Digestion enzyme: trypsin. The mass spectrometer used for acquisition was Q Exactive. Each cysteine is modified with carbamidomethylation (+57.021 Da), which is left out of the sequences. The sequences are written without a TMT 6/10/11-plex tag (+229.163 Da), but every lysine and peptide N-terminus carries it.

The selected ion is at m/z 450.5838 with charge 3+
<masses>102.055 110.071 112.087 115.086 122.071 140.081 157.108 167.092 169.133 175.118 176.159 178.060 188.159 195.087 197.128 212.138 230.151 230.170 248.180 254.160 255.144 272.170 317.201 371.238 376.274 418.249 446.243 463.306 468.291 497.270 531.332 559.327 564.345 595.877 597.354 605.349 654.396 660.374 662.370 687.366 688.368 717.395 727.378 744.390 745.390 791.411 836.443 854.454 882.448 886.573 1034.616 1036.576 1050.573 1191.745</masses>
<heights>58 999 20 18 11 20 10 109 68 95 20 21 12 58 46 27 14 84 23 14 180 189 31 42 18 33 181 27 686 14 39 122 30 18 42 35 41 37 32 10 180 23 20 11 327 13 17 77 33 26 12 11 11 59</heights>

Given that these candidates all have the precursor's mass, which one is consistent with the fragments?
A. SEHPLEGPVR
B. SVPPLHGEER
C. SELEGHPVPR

C, SELEGHPVPR. Ion types: b and y; matched: 4 for A, 2 for B and 13 for C.

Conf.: firm
Fragment ions:
immonium H	110.071
y4	468.291
b5	745.390
y2	272.170
b2	446.243
y2-NH3	255.144
b4	688.368
b3	559.327
internal GH-CO	167.092
y1	175.118
tag ion	230.170
a6	854.454
internal PV-CO	169.133
immonium E	102.055
internal GH	195.087
internal PV	197.128
y3	371.238
a3	531.332
a4	660.374
y5	605.349
a2	418.249
b6	882.448
y6	662.370
b1	317.201
a5	717.395
b5-H2O	727.378
immonium R-NH3	112.087
y2-H2O	254.160
y7	791.411
y1-H2O	157.108